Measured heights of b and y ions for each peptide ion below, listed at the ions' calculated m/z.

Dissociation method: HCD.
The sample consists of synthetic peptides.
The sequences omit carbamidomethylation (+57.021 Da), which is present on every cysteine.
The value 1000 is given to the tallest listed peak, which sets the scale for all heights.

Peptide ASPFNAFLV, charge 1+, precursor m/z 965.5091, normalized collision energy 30
403.20 = 170 "b4" | 517.24 = 390 "b5" | 588.28 = 1000 "b6" | 735.35 = 310 "b7" |
807.44 = 410 "y7" | 848.43 = 240 "b8"

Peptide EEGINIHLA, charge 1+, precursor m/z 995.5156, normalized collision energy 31
340.20 = 1000 "y3" | 429.20 = 190 "b4" | 453.28 = 170 "y4" | 543.24 = 300 "b5" |
567.32 = 160 "y5" | 656.33 = 310 "b6" | 793.38 = 760 "b7" | 906.47 = 270 "b8"

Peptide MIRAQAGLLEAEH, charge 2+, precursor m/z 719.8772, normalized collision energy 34
156.08 = 1000 "y1" | 285.12 = 90 "y2" | 356.16 = 90 "y3" | 401.23 = 30 "b3" |
421.24 = 40 "b8 2+" | 477.78 = 20 "b9 2+" | 485.20 = 30 "y4" | 654.36 = 20 "y12 2+" |
711.37 = 60 "y6" | 728.39 = 50 "b7" | 841.47 = 170 "b8" | 954.56 = 100 "b9" |
1038.52 = 30 "y10" | 1083.60 = 200 "b10" | 1154.64 = 120 "b11" | 1283.68 = 260 "b12"

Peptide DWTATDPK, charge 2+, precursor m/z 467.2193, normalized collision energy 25
147.11 = 20 "y1" | 244.17 = 770 "y2" | 302.11 = 300 "b2" | 359.19 = 20 "y3" |
403.16 = 50 "b3" | 460.24 = 70 "y4" | 531.28 = 230 "y5" | 575.25 = 10 "b5" |
632.33 = 1000 "y6"

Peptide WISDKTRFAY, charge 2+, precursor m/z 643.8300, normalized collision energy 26
182.08 = 135 "y1" | 253.12 = 54 "y2" | 300.17 = 189 "b2" | 387.20 = 27 "b3" |
494.25 = 297 "y8 2+" | 502.23 = 54 "b4" | 517.77 = 27 "b8 2+" | 550.79 = 162 "y9 2+" |
553.29 = 189 "b9 2+" | 657.34 = 108 "y5" | 785.43 = 135 "y6" | 900.46 = 81 "y7" |
987.49 = 1000 "y8" | 1100.57 = 81 "y9"

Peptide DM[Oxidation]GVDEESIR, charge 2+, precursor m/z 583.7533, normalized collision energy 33
175.12 = 100 "y1" | 263.07 = 300 "b2" | 288.20 = 30 "y2" | 320.09 = 220 "b3" |
375.24 = 120 "y3" | 419.16 = 30 "b4" | 504.28 = 150 "y4" | 633.32 = 260 "y5" |
748.35 = 770 "y6" | 847.42 = 160 "y7" | 904.44 = 1000 "y8"

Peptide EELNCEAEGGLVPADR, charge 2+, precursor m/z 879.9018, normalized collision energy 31
175.12 = 120 "y1" | 259.09 = 110 "b2" | 290.15 = 20 "y2" | 361.18 = 20 "y3" |
372.18 = 20 "b3" | 458.24 = 1000 "y4" | 486.22 = 20 "b4" | 557.30 = 150 "y5" |
670.39 = 20 "y6" | 727.41 = 70 "y7" | 784.43 = 320 "y8" | 913.47 = 210 "y9" |
984.51 = 240 "y10" | 1113.55 = 150 "y11" | 1273.58 = 110 "y12" | 1387.63 = 60 "y13"

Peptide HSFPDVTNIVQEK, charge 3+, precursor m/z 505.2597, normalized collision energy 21
147.11 = 40 "y1" | 225.10 = 30 "b2" | 235.11 = 30 "b4 2+" | 276.16 = 80 "y2" |
292.63 = 60 "b5 2+" | 308.69 = 50 "y5 2+" | 342.16 = 140 "b6 2+" | 365.71 = 100 "y6 2+" |
372.17 = 110 "b3" | 392.68 = 320 "b7 2+" | 404.21 = 190 "y3" | 416.23 = 270 "y7 2+" |
449.71 = 70 "b8 2+" | 465.77 = 20 "y8 2+" | 503.28 = 1000 "y4" | 506.25 = 160 "b9 2+" |
555.78 = 30 "b10 2+" | 584.25 = 760 "b5" | 616.37 = 350 "y5" | 683.31 = 730 "b6" |
730.41 = 700 "y6" | 784.36 = 130 "b7" | 831.46 = 280 "y7" | 898.41 = 360 "b8" |
930.53 = 10 "y8" | 1011.49 = 30 "b9"

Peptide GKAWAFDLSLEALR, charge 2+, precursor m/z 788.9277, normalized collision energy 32
175.12 = 200 "y1" | 186.12 = 510 "b2" | 257.16 = 370 "b3" | 359.24 = 140 "y3" |
443.24 = 160 "b4" | 488.28 = 70 "y4" | 514.28 = 140 "b5" | 601.37 = 60 "y5" |
660.85 = 30 "y11 2+" | 661.35 = 70 "b6" | 688.40 = 290 "y6" | 760.42 = 40 "y13 2+" |
776.37 = 50 "b7" | 801.48 = 460 "y7" | 916.51 = 470 "y8" | 1063.58 = 840 "y9" |
1134.62 = 1000 "y10" | 1320.69 = 470 "y11" | 1391.73 = 380 "y12"

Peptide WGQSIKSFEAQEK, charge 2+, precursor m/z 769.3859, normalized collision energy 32
147.11 = 300 "y1" | 244.11 = 200 "b2" | 276.16 = 400 "y2" | 372.17 = 350 "b3" |
459.20 = 200 "b4" | 475.25 = 300 "y4" | 572.28 = 200 "b5" | 604.29 = 200 "y5" |
676.35 = 700 "y12 2+" | 751.36 = 400 "y6" | 838.39 = 1000 "y7" | 966.49 = 900 "y8" |
1063.52 = 150 "b9" | 1079.57 = 300 "y9" | 1166.61 = 500 "y10" | 1351.69 = 150 "y12"

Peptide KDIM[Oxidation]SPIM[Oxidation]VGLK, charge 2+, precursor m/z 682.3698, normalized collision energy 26
147.11 = 579 "y1" | 244.13 = 474 "b2" | 260.20 = 158 "y2" | 317.22 = 631 "y3" |
357.21 = 474 "b3" | 416.29 = 421 "y4" | 474.73 = 316 "b8 2+" | 504.25 = 368 "b4" |
524.26 = 631 "b9 2+" | 552.78 = 158 "b10 2+" | 563.32 = 316 "y5" | 591.28 = 421 "b5" |
773.46 = 1000 "y7" | 801.42 = 316 "b7" | 948.45 = 158 "b8" | 1007.53 = 631 "y9" |
1047.52 = 158 "b9" | 1104.54 = 316 "b10" | 1120.61 = 421 "y10" | 1217.63 = 474 "b11" |
1235.64 = 684 "y11"

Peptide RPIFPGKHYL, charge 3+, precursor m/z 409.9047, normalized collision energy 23
132.10 = 110 "y1" | 254.16 = 70 "b2" | 257.66 = 20 "b4 2+" | 295.17 = 110 "y2" |
334.70 = 20 "b6 2+" | 357.70 = 720 "y6 2+" | 367.25 = 1000 "b3" | 431.23 = 40 "y7 2+" |
432.22 = 90 "y3" | 467.27 = 230 "b8 2+" | 487.78 = 10 "y8 2+" | 514.31 = 570 "b4" |
536.30 = 20 "y9 2+" | 548.81 = 260 "b9 2+" | 560.32 = 30 "y4" | 617.34 = 200 "y5" |
714.39 = 730 "y6" | 796.48 = 60 "b7" | 861.46 = 10 "y7"